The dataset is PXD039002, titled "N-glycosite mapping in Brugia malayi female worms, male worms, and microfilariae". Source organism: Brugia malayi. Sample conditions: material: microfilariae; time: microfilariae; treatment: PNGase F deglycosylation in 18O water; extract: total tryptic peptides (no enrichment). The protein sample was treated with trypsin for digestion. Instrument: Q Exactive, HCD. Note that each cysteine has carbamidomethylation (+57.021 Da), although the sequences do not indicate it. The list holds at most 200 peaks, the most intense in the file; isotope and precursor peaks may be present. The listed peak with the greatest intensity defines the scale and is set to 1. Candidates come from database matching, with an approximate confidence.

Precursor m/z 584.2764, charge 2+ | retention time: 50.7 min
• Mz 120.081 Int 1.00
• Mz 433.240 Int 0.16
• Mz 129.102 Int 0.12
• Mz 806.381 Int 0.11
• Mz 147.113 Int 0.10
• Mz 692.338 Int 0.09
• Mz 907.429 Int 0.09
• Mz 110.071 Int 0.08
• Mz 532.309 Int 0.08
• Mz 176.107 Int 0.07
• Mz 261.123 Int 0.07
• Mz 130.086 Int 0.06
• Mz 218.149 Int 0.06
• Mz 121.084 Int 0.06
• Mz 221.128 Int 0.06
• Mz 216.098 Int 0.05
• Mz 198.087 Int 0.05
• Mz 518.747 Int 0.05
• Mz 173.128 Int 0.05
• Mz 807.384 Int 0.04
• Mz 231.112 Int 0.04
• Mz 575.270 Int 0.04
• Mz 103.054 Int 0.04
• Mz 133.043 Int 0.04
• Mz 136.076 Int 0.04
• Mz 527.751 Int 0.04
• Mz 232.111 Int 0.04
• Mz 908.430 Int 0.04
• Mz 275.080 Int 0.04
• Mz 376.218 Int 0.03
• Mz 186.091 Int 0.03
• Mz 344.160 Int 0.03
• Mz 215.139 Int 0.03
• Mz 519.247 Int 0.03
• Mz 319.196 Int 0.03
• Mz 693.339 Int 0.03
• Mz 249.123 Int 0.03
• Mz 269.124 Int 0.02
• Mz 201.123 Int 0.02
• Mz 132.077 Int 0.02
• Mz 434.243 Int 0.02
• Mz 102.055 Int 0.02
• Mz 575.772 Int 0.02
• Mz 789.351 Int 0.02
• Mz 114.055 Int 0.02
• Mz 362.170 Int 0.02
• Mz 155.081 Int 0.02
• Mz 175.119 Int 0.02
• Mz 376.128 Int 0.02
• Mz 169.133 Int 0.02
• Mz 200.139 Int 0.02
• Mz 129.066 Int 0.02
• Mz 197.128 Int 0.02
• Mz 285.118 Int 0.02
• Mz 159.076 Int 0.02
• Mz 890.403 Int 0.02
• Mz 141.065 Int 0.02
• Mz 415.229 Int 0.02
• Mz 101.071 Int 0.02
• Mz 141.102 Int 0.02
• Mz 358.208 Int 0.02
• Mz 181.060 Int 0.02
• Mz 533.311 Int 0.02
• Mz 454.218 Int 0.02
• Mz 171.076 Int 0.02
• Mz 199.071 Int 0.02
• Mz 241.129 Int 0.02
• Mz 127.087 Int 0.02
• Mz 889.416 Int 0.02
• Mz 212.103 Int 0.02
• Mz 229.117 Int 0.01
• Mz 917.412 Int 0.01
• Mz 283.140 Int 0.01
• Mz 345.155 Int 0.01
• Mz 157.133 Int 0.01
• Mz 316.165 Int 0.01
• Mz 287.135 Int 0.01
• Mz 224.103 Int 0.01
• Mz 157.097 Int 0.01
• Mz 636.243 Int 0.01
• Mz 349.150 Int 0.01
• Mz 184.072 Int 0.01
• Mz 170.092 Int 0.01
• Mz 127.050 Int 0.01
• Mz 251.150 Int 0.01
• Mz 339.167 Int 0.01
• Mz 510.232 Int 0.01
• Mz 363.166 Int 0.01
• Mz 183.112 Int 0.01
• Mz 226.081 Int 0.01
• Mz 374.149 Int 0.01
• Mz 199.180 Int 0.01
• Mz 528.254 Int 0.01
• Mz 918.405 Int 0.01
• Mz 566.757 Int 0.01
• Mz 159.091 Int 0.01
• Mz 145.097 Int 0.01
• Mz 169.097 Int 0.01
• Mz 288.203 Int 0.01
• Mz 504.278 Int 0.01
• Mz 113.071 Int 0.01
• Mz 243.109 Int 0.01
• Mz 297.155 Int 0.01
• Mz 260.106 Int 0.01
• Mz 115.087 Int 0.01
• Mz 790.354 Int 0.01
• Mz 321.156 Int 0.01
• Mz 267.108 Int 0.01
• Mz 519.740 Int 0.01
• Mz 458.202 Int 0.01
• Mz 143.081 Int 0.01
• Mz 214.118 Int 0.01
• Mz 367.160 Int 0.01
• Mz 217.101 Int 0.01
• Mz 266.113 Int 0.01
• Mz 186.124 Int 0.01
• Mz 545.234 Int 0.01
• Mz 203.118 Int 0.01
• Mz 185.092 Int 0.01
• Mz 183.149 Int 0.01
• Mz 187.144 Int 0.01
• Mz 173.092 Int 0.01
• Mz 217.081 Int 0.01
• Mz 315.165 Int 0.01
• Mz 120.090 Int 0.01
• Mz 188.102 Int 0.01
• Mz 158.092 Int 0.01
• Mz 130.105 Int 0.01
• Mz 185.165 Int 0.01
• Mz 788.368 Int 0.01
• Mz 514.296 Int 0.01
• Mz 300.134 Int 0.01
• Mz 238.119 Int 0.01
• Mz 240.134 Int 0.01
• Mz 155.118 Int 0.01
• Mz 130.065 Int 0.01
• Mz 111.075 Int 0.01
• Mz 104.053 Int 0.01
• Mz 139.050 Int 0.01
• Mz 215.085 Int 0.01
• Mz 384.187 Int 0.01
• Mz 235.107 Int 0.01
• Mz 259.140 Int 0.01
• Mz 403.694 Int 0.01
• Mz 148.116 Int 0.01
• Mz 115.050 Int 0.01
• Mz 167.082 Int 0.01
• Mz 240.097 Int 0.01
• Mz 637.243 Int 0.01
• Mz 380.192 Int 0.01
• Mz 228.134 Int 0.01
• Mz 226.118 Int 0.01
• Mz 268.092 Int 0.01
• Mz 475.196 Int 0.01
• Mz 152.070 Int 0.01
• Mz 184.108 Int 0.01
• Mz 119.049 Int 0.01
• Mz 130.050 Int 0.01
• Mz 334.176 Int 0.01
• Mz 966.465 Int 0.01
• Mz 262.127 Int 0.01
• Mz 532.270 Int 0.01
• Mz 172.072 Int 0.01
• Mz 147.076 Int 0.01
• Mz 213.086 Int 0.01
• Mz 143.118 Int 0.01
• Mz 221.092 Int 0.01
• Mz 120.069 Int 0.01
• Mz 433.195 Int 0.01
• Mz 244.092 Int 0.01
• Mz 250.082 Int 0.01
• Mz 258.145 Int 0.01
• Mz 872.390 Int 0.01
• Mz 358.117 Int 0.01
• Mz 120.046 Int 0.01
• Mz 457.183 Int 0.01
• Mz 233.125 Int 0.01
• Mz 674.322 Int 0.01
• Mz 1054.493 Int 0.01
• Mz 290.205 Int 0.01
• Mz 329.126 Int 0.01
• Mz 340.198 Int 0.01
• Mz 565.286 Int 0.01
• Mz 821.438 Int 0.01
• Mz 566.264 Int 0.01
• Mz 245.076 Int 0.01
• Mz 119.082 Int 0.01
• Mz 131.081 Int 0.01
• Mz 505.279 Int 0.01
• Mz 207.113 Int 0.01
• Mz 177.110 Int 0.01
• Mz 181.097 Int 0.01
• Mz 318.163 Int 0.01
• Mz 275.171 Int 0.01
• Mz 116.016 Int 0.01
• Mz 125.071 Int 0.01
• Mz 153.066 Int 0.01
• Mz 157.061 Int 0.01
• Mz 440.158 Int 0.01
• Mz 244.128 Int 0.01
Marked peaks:
y1 +K	147.113
y2 +A	218.149
y3 +T	319.196
y4 +G	376.218
y5 +G	433.240
y6 +V	532.309
y7 +C	692.338
y8 +N	806.381
y8^2+	403.694
y9 +T	907.429
y9^2+	454.218
y10 +F	1054.493
y10^2+	527.751
b1 +[Acetyl]-A	114.055
b2 +F	261.123
b3 +T	362.170
b5 +NC	636.243
y1-H2O	129.102
y1-NH3	130.086
y2-H2O	200.139
y2-NH3	201.123
y4-H2O	358.208
y5-H2O	415.229
y6-H2O	514.296
y6-NH3^2+	258.145
y7-H2O	674.322
y8-H2O	788.368
y8-NH3	789.351
y9-H2O	889.416
y9-NH3	890.403
y10-H2O^2+	518.747
b2-H2O	243.109
b3-H2O	344.160
b4-H2O	458.202
a2	233.125
a3	334.176
precursor-H2O^2+	575.270
internal GG	115.050
internal GT-CO	131.081
internal GT-H2O	141.065
internal TA-CO	145.097
internal TA-H2O	155.081
internal VG	157.097
internal GT	159.076
internal TA	173.092
internal TN-CO	188.102
internal TN-H2O	198.087
internal VGG	214.118
internal TN	216.098
internal FT-CO	221.128
internal FT-H2O	231.112
internal CV-CO	232.111
internal FT	249.123
internal CV	260.106
internal NC	275.080
internal GGTA	287.135
internal VGGT	315.165
internal FTN-H2O	345.155
internal TNC-H2O	358.117
internal FTN	363.166
internal NCV	374.149
internal TNC	376.128
internal TNCV	475.196
F immonium	120.081
C(cam) immonium	133.043
F immonium iso1	121.084
y1 iso1	148.116
internal TN iso1	217.101
b2 iso1	262.127
y5 iso1	434.243
y10-H2O^2+ iso1	519.247
y10^2+ iso1	528.254
y6 iso1	533.311
precursor-H2O^2+ iso1	575.772
b5 iso1	637.243
y7 iso1	693.339
y8-NH3 iso1	790.354
y8 iso1	807.384
y9 iso1	908.430
First choice: [Acetyl]-AFTNCVGGTAK
Probability: 0.99
Runners-up: -
Modified residues: acetylation on the N-terminus; Molecular formula: C49H78N14O17S; Share of listed intensity explained: 69%; Protein's organism: Brugia malayi; Residues the ladder does not order: none